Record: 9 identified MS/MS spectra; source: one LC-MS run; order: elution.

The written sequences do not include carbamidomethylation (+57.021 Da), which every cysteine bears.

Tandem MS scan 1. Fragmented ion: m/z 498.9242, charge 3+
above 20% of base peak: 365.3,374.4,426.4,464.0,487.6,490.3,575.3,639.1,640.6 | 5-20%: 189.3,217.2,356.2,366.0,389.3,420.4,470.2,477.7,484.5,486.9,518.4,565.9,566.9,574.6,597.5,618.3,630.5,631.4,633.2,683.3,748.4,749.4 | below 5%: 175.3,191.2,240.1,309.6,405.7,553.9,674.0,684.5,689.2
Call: SMKGAGTDEKTLTR (0.99)
Mods: none; Chemical formula: C60H107N19O23S; Share of listed intensity explained: 46%; Backbone bonds with an ion: 9 of 13; Order not shown by the fragments: G4-T7, L12-T13
Peak assignments: 175.3: y_1; 389.3: y_3; 490.3: y_4; 618.3: y_5; 374.4: y_6 2+; 575.3: y_11 2+; 639.1: y_12 2+; 426.4: y_12 3+; 470.2: y_13 3+; 633.2: b_7; 748.4: b_8; 553.9: b_11 2+; 565.9: y_11-H2O 2+; 191.2: a_2; 749.4: b_8 M+1

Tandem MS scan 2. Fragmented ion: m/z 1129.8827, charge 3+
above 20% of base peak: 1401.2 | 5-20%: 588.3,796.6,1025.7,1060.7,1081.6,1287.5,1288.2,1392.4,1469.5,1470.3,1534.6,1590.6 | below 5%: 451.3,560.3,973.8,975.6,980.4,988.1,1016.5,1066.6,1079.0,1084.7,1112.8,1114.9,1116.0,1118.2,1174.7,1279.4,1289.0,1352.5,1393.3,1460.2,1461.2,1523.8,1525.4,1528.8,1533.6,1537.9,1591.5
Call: HALEHPEPESEQNGLERPGSGRETPQPIPAQ (0.90)
Mods: none; Chemical formula: C143H223N45O51; Share of listed intensity explained: 53%; Backbone bonds with an ion: 8 of 30; Order not shown by the fragments: H1-A2, P6-E7, P8-E9, S10-E11, Q12-R22, E23-Q31
Peak assignments: 980.4: y_9; 1066.6: y_20 2+; 1174.7: y_22 2+; 1287.5: y_24 2+; 1401.2: y_26 2+; 1469.5: y_27 2+; 1533.6: y_28 2+; 1060.7: y_29 3+; 451.3: b_4; 588.3: b_5; 1460.2: y_27-H2O 2+

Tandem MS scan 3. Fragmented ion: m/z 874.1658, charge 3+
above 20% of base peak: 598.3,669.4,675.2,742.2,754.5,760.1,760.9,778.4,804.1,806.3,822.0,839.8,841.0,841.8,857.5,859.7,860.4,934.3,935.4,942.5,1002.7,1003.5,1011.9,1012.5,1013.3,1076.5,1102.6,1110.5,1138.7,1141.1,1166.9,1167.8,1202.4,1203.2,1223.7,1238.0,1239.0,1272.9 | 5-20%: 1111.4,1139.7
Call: VLKEFHGAKKPIGLCCIAPVLAAK (0.99)
Mods: only the fixed ones; Chemical formula: C120H202N32O29S2; Share of listed intensity explained: 58%; Backbone bonds with an ion: 15 of 23; Order not shown by the fragments: V1-K3, G7-K9, P11-I12, G13-L14, C16-I17, P19-V20
Peak assignments: 598.3: y_6; 669.4: y_7; 942.5: y_9; 1102.6: y_10; 1272.9: y_12; 742.2: y_14 2+; 806.3: y_15 2+; 934.3: y_18 2+; 1002.7: y_19 2+; 1076.5: y_20 2+; 1141.1: y_21 2+; 760.9: y_21 3+; 754.5: b_6; 1138.7: b_10; 760.1: b_14 2+; 1011.9: b_18 2+; 1110.5: b_20 2+; 1166.9: b_21 2+; 778.4: b_21 3+; 1202.4: b_22 2+; 1238.0: b_23 2+; 675.2: b_12 2+ or b_18 3+; 1139.7: b_10 M+1

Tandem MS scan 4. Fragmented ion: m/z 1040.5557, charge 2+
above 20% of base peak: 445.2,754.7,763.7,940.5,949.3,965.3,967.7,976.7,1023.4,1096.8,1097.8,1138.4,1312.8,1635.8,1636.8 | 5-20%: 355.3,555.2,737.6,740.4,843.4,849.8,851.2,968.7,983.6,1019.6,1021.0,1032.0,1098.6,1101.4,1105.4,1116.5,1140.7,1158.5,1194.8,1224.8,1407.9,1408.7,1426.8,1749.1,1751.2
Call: (pyro)-QATVGDVNTDRPGLLDLKGK (0.99)
Mods: cyclisation to pyroglutamate on the N-terminus; Chemical formula: C89H150N26O31; Share of listed intensity explained: 58%; Backbone bonds with an ion: 11 of 19; Order not shown by the fragments: Q1-V4, G5-D6, T9-D10, G13-L14, L15-D16, K18-G19
Peak assignments: 445.2: y_4; 843.4: y_8; 940.5: y_9; 1096.8: y_10; 1312.8: y_12; 1426.8: y_13; 763.7: y_14 2+; 849.8: y_16 2+; 555.2: b_6; 1140.7: b_11; 1407.9: b_14; 1635.8: b_16; 1749.1: b_17; 967.7: b_19 2+; 1194.8: y_11-NH3; 754.7: y_14-H2O 2+; 851.2: b_9-H2O; 355.3: a_4; 740.4: a_8; 1097.8: y_10 M+1; 1408.7: b_14 M+1; 1636.8: b_16 M+1

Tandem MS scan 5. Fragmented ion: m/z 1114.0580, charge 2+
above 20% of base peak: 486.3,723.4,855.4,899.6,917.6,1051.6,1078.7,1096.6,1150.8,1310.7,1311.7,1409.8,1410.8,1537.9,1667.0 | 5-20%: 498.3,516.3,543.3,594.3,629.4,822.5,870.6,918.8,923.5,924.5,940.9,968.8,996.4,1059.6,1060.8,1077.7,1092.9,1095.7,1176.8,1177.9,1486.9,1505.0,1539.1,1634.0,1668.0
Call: FAQTLEKVCVQTVESGAMTK (0.99)
Mods: only the fixed ones; Chemical formula: C95H159N25O32S2; Share of listed intensity explained: 63%; Backbone bonds with an ion: 10 of 19; Order not shown by the fragments: F1-L5, S15-K20
Peak assignments: 594.3: y_6; 723.4: y_7; 822.5: y_8; 923.5: y_9; 1051.6: y_10; 1150.8: y_11; 1310.7: y_12; 1409.8: y_13; 1537.9: y_14; 1667.0: y_15; 917.6: b_8; 1077.7: b_9; 1505.0: b_13; 1634.0: b_14; 543.3: b_5-H2O; 899.6: b_8-H2O; 1059.6: b_9-H2O; 1486.9: b_13-H2O; 924.5: y_9 M+1; 1311.7: y_12 M+1; 1410.8: y_13 M+1; 1539.1: y_14 M+1; 1668.0: y_15 M+1

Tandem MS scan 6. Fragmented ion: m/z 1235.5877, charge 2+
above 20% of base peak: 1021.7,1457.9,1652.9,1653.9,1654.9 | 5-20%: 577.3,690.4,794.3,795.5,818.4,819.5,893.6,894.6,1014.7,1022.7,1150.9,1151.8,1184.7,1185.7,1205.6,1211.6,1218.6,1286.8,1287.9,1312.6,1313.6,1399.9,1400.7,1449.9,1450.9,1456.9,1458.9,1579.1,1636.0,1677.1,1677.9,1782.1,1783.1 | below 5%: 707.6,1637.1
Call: AVYQDLQPVGSGAYGAVCSAVDSR (0.90)
Mods: only the fixed ones; Chemical formula: C105H164N30O37S; Share of listed intensity explained: 43%; Backbone bonds with an ion: 11 of 23; Order not shown by the fragments: A1-V2, Y3-D5, P8-V9, G12-A13, G15-A16, C18-R24
Peak assignments: 794.3: y_7; 893.6: y_8; 1021.7: y_10; 1184.7: y_11; 1312.6: y_13; 1399.9: y_14; 1456.9: y_15; 1652.9: y_17; 1150.9: y_22 2+; 577.3: b_5; 690.4: b_6; 818.4: b_7; 1014.7: b_9; 1286.8: b_13; 1449.9: b_14; 1677.1: b_17; 1636.0: y_17-NH3; 819.5: b_7 M+1; 1022.7: y_10 M+1; 1400.7: y_14 M+1; 1637.1: y_17-NH3 M+1

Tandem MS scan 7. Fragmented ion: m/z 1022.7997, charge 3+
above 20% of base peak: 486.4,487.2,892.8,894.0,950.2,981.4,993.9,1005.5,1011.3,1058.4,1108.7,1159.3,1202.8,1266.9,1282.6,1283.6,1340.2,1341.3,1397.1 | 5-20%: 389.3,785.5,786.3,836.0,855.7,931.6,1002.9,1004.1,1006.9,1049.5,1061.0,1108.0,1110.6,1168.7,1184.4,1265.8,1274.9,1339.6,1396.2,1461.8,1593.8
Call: QFLDCSTTQSDLTLCEGFSEALKQCK (0.90)
Mods: only the fixed ones; Chemical formula: C128H204N34O47S3; Share of listed intensity explained: 19%; Backbone bonds with an ion: 9 of 25; Order not shown by the fragments: Q1-F2, D4-T7, T8-Q9, L14-G17, F18-K26
Peak assignments: 1110.6: y_9; 785.5: y_13 2+; 836.0: y_14 2+; 892.8: y_15 2+; 950.2: y_16 2+; 993.9: y_17 2+; 1108.0: y_19 2+; 1339.6: y_23 2+; 1396.2: y_24 2+; 389.3: b_3; 486.4: b_4-H2O

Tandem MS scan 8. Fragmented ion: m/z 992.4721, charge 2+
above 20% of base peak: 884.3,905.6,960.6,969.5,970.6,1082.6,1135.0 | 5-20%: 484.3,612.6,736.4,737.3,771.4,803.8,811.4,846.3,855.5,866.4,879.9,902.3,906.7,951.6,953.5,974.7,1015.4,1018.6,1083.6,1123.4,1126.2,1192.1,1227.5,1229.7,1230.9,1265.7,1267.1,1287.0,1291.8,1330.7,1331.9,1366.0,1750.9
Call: MMDFETFLPM(ox)LQHISK (0.98)
Mods: oxidation on M10; Chemical formula: C89H138N20O25S3; Share of listed intensity explained: 51%; Backbone bonds with an ion: 7 of 15; Order not shown by the fragments: M1-D3, F4-E5, P9-Q12, H13-I14, S15-K16
Peak assignments: 484.3: y_4; 969.5: y_8; 1082.6: y_9; 1229.7: y_10; 1330.7: y_11; 803.8: y_13 2+; 902.3: b_7; 1015.4: b_8; 1750.9: b_14; 855.5: y_7-NH3; 951.6: y_8-H2O; 737.3: b_6-H2O; 884.3: b_7-H2O; 970.6: y_8 M+1; 1083.6: y_9 M+1; 1331.9: y_11 M+1

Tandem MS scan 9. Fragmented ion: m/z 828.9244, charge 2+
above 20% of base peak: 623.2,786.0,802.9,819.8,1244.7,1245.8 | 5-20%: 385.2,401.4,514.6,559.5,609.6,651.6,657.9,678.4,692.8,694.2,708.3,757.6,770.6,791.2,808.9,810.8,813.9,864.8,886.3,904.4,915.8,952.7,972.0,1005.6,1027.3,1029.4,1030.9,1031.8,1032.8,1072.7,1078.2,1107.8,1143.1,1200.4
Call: ELGLPDCDGWLLLR (0.90)
Mods: only the fixed ones; Chemical formula: C74H117N19O22S; Share of listed intensity explained: 50%; Backbone bonds with an ion: 6 of 13; Order not shown by the fragments: E1-L2, G3-L4, P5-D6, C7-D8, G9-W10, L12-R14
Peak assignments: 401.4: y_3; 514.6: y_4; 757.6: y_6; 1032.8: y_8; 1244.7: y_10; 623.2: y_10 2+; 708.3: y_12 2+; 819.8: precursor-H2O 2+; 1245.8: y_10 M+1

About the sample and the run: The runs appear to be MaxQuant result tables from an Orbitrap Elite acquisition labelled 'Sol', possibly a soluble fraction, numbered 2 to 6. The digest was prepared with trypsin. Fragments were measured at unit resolution, so match them within 0.5 m/z.